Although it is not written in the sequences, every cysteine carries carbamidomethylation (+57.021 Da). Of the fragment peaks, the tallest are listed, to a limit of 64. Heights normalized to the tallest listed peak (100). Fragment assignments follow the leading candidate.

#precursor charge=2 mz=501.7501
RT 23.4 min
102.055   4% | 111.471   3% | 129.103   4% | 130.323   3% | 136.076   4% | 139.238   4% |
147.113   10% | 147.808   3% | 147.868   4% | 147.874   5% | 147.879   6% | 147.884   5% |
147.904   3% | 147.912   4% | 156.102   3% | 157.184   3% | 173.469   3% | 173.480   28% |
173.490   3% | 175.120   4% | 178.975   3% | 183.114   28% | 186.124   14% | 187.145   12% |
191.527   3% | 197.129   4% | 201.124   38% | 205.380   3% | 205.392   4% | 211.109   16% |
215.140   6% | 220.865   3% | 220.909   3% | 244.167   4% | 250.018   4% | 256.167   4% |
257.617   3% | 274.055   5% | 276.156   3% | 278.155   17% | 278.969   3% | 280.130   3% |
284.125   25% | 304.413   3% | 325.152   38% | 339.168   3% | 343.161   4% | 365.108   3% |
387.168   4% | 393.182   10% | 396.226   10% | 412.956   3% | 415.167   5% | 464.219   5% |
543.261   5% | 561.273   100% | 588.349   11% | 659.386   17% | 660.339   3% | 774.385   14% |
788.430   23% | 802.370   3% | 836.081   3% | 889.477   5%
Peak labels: a1+ 102.055; y1-H2O+ 129.103; y1+ 147.113; int VP 197.129; a2+ 201.124; b2-H2O+ 211.109; y2+ 278.155; int PAD 284.125; b3-H2O+ 325.152; b3+ 343.161; y3+ 393.182; int PADM 415.167; y4+ 464.219; y5-H2O+ 543.261; y5+ 561.273; y6+ 660.339; y7+ 774.385
Hits:
  EVNVPADMK [0.99]
Calculated monoisotopic mass: 1001.4852 Da
Precursor error: +0.5 ppm
Bonds covered: 7 of 8
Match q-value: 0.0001
Measured neutral mass: 1001.486 Da
Residues the ladder does not order: E1-V2
Probable second peptide in the scan: LTEATAQLR (2+), giving y1+ 175.120; b2+ 215.140; y5+ 588.349; y6+ 659.386; y7+ 788.430; y8+ 889.477

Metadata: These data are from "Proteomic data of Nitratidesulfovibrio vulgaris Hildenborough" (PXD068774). Sampled organism(s): Nitratidesulfovibrio vulgaris str. Hildenborough. Sample conditions: strain: Hildenborough DSM 644; material: whole cell pellet; treatment: no sulfamethoxazole; dose: 0 µM; medium: hydrogen, acetate, sulfate; time: day 31, late stationary phase; extract: tryptic digest of crude extract. Cleavage enzyme: trypsin. Acquired on Orbitrap Fusion with HCD.